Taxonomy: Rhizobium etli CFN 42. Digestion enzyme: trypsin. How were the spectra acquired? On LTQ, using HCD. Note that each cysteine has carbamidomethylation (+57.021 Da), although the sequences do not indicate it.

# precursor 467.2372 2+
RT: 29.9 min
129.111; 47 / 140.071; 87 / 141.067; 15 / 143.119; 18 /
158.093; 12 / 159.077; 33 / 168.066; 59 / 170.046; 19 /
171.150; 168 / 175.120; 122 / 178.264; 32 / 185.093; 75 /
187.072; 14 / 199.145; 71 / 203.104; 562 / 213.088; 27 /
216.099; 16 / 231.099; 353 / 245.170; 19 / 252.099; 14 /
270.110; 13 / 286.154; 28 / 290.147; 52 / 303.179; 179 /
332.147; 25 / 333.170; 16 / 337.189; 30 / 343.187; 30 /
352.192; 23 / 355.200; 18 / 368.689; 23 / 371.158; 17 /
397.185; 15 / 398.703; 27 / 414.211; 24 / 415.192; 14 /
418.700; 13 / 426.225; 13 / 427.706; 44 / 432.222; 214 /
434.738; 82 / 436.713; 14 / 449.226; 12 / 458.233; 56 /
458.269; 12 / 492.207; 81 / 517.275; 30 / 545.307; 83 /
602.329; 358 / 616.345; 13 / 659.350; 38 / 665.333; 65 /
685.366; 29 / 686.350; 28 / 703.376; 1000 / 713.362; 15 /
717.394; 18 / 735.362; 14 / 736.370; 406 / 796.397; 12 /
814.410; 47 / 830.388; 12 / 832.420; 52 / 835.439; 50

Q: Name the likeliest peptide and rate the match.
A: TETGIEQR
P(correct): 0.99
Not ruled out: none in contention

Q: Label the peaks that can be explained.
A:
mz,ion
175.120,y1
303.179,y2
432.222,y3
545.307,y4
602.329,y5
703.376,y6
352.192,y6^2
832.420,y7
231.099,b2
332.147,b3
158.093,y1-NH3
286.154,y2-NH3
414.211,y3-H2O
415.192,y3-NH3
685.366,y6-H2O
686.350,y6-NH3
343.187,y6-H2O^2
814.410,y7-H2O
213.088,b2-H2O
371.158,b4-H2O
203.104,a2
458.233,p-H2O^2
141.067,int(TG-H2O)
159.077,int(TG)

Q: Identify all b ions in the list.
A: b2 and b3.

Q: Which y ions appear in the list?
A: y1, y2, y3, y4, y5, y6 and y7.

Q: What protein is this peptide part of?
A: Homoserine dehydrogenase (thrA, Q2K917), residues 257 to 264.